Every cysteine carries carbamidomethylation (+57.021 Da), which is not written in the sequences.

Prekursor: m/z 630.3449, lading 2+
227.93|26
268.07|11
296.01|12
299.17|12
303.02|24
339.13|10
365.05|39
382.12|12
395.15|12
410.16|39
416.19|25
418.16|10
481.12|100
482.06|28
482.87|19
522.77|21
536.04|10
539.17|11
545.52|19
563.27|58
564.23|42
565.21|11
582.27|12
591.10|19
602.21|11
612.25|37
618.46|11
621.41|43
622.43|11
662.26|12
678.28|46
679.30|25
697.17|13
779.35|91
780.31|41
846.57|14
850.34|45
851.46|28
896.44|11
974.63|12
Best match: [Gln->pyro-Glu]-QALNATDFLKR
Confidence in the match: 0.99
Modifications: cyclisation to pyroglutamate on the N-terminus
Chemical formula: C56H90N16O17
Theoretical neutral mass: 1258.6670 Da
Precursor error: +6.6 ppm
Share of listed intensity explained: 64%
From protein: Exopolyphosphatase (ppx, P0AFL8)
Species: Escherichia coli
Order not fixed by the main ion series: Q1-A2, K10-R11
Peak identities:
227.93|26 none
268.07|11 a(3)
296.01|12 b(3)
299.17|12 none
303.02|24 y(2)
339.13|10 none
365.05|39 none
382.12|12 a(4)
395.15|12 none
410.16|39 b(4)
416.19|25 y(3)
418.16|10 none
481.12|100 b(5)
482.06|28 b(5) iso1
482.87|19 none
522.77|21 none
536.04|10 none
539.17|11 y(9)(2+)
545.52|19 none
563.27|58 y(4)
564.23|42 none
565.21|11 none
582.27|12 b(6)
591.10|19 none
602.21|11 none
612.25|37 none
618.46|11 none
621.41|43 precursor-H2O(2+)
622.43|11 none
662.26|12 none
678.28|46 y(5)
679.30|25 y(5) iso1
697.17|13 b(7)
779.35|91 y(6)
780.31|41 y(6) iso1
846.57|14 none
850.34|45 y(7)
851.46|28 y(7) iso1
896.44|11 none
974.63|12 none

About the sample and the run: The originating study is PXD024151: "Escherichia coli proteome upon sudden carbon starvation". The sample derives from Escherichia coli. The sample: material: cells. The sample was digested using trypsin. Acquisition: CID on LTQ Orbitrap Elite. Fragments were measured at unit resolution, so match them within 0.5 m/z.